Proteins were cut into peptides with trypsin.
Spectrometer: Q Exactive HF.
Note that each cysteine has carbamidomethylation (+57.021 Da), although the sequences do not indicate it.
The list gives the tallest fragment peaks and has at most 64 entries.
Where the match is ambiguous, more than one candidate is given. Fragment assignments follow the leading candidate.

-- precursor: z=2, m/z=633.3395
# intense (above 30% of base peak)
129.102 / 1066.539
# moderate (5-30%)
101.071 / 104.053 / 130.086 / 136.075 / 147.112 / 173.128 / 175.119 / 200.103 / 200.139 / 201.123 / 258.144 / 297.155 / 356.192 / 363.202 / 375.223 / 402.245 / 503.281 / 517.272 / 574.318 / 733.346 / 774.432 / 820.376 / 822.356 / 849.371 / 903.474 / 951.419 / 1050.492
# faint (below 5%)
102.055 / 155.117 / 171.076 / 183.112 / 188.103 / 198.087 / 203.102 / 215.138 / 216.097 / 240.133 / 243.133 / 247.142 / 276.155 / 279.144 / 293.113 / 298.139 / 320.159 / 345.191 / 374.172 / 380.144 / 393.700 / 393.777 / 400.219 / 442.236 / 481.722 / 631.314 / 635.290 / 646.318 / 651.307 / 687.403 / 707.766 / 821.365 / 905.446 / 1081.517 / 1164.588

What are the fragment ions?
147.112 → y1
276.155 → y2
375.223 → y3
503.281 → y4
574.318 → y5
687.403 → y6
774.432 → y7
903.474 → y8
1066.539 → y9
200.139 → b2
363.202 → b3
129.102 → y1-H2O
130.086 → y1-NH3
258.144 → y2-H2O
183.112 → b2-NH3
345.191 → b3-H2O
380.144 → int YES
400.219 → int SLAQ
101.071 → Q immonium
102.055 → E immonium
136.075 → Y immonium

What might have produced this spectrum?
AKYESLAQVEK, near certain

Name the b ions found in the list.
b2 and b3.

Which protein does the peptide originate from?
High mobility group B1 (HMGB1, Q6RYS1), residues 141 to 151.

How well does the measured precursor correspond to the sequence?
m/z calculated: 633.3404. Resulting error: -1.5 ppm.

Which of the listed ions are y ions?
y1, y2, y3, y4, y5, y6, y7, y8 and y9.